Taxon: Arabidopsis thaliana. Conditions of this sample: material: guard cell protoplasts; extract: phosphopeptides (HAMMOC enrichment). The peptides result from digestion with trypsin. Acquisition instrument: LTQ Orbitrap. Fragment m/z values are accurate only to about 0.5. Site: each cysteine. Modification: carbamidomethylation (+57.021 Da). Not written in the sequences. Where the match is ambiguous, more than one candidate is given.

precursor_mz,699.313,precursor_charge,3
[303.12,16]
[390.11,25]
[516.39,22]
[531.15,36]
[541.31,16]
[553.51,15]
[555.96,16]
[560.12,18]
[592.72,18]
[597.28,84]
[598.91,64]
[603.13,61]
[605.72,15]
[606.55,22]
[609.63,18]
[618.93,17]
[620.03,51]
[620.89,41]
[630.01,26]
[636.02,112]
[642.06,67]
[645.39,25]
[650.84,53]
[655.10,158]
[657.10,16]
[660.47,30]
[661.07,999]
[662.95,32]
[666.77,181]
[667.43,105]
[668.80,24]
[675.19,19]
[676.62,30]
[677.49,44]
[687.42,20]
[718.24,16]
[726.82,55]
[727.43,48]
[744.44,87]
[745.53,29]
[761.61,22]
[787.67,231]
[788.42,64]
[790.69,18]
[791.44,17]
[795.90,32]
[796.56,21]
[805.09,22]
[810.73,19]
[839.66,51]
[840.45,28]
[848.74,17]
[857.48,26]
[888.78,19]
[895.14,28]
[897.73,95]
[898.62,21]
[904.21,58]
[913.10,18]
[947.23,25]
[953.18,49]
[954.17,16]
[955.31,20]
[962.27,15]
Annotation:
y5: 516.39
y6: 645.39
y7: 744.44
y8: 857.48
b3: 390.11
y14-H3PO4 2+: 761.61
y15-H3PO4 2+: 805.09
b12-H3PO4 2+: 677.49
y17-H2O 3+ or y17-NH3 3+: 636.02
y16 2+ or b15 2+: 897.73
precursor-H3PO4 3+: 666.77
y7 iso1: 745.53
Candidate: (+42.01)-MESSS(+79.97)PHHSHIVEVNVGK
Reliability: fairly high
Also possible: (+42.01)-MESS(+79.97)SPHHSHIVEVNVGK, very low
Too few site-determining ions to place the modification firmly.
Modifications: acetylation on the N-terminus and phosphorylation on S5 | Elemental formula: C85H135N26O32PS | Monoisotopic mass: 2094.9194 Da | Bond coverage: 5 of 17 | Protein match: Metal tolerance protein 1 (MTP1, Q9ZT63) | Position in protein: 1-18 | Organism: Arabidopsis thaliana | Order taken from the database: M1-S3, S4-H10, V14-K18